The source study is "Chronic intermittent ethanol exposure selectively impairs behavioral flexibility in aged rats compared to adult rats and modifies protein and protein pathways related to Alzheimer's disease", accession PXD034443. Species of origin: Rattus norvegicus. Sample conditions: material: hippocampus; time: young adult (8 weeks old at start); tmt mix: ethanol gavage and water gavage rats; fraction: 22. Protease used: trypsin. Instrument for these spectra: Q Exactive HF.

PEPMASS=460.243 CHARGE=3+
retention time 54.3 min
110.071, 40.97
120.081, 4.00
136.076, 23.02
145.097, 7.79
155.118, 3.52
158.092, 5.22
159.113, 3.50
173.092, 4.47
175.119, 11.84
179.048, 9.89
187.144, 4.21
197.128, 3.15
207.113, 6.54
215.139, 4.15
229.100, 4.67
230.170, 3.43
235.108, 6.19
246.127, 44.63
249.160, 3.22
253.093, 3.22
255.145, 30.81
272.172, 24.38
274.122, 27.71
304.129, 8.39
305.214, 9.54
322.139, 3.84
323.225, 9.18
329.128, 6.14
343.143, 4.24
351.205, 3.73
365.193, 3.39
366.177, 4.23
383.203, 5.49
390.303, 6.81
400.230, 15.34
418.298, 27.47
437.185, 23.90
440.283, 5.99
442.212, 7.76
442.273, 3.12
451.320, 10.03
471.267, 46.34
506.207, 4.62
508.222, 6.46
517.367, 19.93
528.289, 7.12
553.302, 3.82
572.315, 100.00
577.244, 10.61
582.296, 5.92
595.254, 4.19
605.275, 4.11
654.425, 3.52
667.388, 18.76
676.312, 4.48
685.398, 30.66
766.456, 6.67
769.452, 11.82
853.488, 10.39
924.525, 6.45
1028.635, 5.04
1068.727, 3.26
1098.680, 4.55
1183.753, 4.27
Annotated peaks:
y1 +R 175.119
y2 +P 272.172
y3 +Q 400.230
y4 +A 471.267
y5 +T 572.315
y6 +L 685.398
y10^2 553.302
b2 +C[+57.0215]L 274.122
b3 +Y 437.185
b4 +A 508.222
b5 +S 595.254
y1-NH3 158.092
y2-NH3 255.145
y3-NH3 383.203
y6-H2O 667.388
y7-H2O 766.456
y8-H2O 853.488
y9-H2O 924.525
b5-H2O 577.244
b6-H2O 676.312
a2 246.127
internal TA-CO 145.097
internal TA 173.092
internal LT-CO 187.144
internal LT-H2O 197.128
internal YA-CO 207.113
internal LT 215.139
internal YA 235.108
internal YAS-H2O 304.129
internal YAS 322.139
Imm-Y 136.076
Best hit: C[+57.0215]LYASVLTAQPR
Posterior probability: 99%
Alternative assignments: none
Modifications: carbamidomethylation on C1; Elemental formula: C60H99N17O18S; Theoretical neutral mass: 1377.7075 Da